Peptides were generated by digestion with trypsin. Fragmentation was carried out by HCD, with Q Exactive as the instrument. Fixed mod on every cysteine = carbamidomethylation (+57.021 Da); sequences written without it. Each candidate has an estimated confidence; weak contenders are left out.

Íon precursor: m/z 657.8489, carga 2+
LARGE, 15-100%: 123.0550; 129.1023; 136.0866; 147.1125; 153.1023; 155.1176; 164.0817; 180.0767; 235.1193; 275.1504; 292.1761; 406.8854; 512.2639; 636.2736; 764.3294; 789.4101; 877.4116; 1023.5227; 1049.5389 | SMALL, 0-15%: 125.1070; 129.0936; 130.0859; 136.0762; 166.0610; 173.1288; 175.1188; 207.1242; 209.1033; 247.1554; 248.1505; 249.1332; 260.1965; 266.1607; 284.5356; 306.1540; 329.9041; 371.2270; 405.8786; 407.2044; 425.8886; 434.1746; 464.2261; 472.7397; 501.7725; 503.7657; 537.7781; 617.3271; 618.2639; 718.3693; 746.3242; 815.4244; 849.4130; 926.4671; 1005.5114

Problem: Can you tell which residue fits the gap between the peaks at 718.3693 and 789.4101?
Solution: Delta = 71.0408; match: alanine (A) (residue mass 71.0371).

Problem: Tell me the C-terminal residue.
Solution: Lysine [K].

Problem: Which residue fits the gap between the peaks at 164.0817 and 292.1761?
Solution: The interval measures 128.0944 and matches lysine (K), residue mass 128.0950.

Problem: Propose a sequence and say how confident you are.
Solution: [Delta:H(2)C(2)]-HKPHATNDQLK - fairly high

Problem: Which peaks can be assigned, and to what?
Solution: {"129.1023": "y1-H2O", "130.0859": "y1-NH3", "136.0866": "a1", "147.1125": "y1", "164.0817": "b1", "207.1242": "int. PH-CO", "209.1033": "int. HA", "235.1193": "int. PH", "260.1965": "y2", "275.1504": "b2-NH3", "292.1761": "b2", "306.1540": "int. PHA", "371.2270": "y3-NH3", "407.2044": "int. PHAT", "464.2261": "b8²⁺", "512.2639": "y9²⁺", "617.3271": "y5", "636.2736": "int. PHATND", "718.3693": "y6", "789.4101": "y7", "926.4671": "y8", "1005.5114": "y9-H2O", "1023.5227": "y9"}

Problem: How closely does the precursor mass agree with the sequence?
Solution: Calc. m/z 657.8493, error -0.6 ppm.

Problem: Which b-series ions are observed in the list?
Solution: b1, b2 and b8.

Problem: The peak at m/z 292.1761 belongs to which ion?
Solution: For m/z 292.1761, the assignment is b2: the first 2 residues (HK), charge 1+.

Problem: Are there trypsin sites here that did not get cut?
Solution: Zero.